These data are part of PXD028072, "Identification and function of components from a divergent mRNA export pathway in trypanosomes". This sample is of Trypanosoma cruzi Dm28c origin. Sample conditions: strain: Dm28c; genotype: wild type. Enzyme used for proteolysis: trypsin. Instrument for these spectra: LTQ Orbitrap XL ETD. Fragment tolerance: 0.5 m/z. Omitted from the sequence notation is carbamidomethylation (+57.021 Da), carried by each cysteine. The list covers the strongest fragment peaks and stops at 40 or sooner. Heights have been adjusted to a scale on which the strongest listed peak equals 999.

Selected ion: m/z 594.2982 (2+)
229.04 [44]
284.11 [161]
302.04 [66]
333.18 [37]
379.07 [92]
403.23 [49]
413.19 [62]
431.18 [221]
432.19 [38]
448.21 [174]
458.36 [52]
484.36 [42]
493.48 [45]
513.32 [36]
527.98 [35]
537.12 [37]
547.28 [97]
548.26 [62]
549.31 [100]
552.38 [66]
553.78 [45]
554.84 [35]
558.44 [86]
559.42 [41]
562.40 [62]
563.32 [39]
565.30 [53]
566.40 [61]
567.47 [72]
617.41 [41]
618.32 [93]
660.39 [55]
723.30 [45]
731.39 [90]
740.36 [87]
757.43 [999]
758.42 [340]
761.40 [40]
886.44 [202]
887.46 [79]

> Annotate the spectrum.
333.18 (y3), 448.21 (y4), 547.28 (y5), 660.39 (y6), 757.43 (y7), 379.07 (y7^2), 886.44 (y8), 302.04 (b3), 431.18 (b4), 740.36 (b7), 229.04 (y2-17), 284.11 (b3-18), 413.19 (b4-18), 403.23 (a4), 432.19 (b4 isotope), 758.42 (y7 isotope), 887.46 (y8 isotope)

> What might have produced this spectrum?
DSVEPLVDSAR, probability 99%

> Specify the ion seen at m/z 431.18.
Peak at m/z 431.18, assigned b4: the first 4 residues (DSVE), charge 1+.

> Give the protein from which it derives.
Uncharacterized protein (TCDM_06838, V5BB58), residues 176 to 186.

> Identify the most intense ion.
Ion: y7. m/z: 757.43. Corresponds to the last 7 residues (PLVDSAR), charge 1+.

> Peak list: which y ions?
y3, y4, y5, y6, y7 and y8.